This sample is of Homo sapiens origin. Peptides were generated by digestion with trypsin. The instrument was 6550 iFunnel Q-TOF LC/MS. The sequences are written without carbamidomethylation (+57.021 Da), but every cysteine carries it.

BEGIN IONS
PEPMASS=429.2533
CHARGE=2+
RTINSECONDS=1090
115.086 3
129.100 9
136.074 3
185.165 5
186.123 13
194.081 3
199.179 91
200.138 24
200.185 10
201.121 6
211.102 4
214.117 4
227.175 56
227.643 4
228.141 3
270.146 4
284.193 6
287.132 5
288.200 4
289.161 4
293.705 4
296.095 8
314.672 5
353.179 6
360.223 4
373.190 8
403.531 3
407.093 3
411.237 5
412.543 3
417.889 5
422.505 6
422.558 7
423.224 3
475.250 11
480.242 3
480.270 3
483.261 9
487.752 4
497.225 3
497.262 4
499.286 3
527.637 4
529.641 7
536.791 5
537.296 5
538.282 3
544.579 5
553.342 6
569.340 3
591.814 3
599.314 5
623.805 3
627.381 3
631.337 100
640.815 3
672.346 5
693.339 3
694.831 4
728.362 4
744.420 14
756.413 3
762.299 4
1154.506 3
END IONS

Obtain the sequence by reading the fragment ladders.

A neutral mass of 856.492 Da follows from the precursor at m/z 429.2533 with charge 2+.

y ions read from the C-terminal end; the starting point is water plus a proton (19.018):
y? 360.223: +341.205 = a gap that this step does not resolve
y? 475.250: +115.027 = D
y? 631.337: +156.087 = tentatively R, or G + V, order unknown
y? 744.420: +113.083 = L/I
From the final y ion to the whole peptide (MH+): 113.08 = L/I

b ladder as read from the N-terminus, with a proton (1.007) as the base:
b2 227.175: +226.168 = maybe L/I + L/I
b3 284.193: +57.018 = G

Between the cleavages of b 284.193 and y 475.250, by the precursor mass: 99.06 = V

These singly charged ions give only part of the sequence: LLGVD(341.205 Da). Each L may be isoleucine.

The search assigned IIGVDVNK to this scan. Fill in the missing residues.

- VNK: calculated 341.206, observed 341.205
Calculated mass 856.502 Da; observed 856.492 Da.

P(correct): 0.90
Marked peaks: {"int(VN-CO)": 186.123, "a2": 199.179, "int(VN)": 214.117, "b2": 227.175, "b3": 284.193, "y3": 360.223, "y4": 475.250, "y6": 631.337, "y7": 744.420}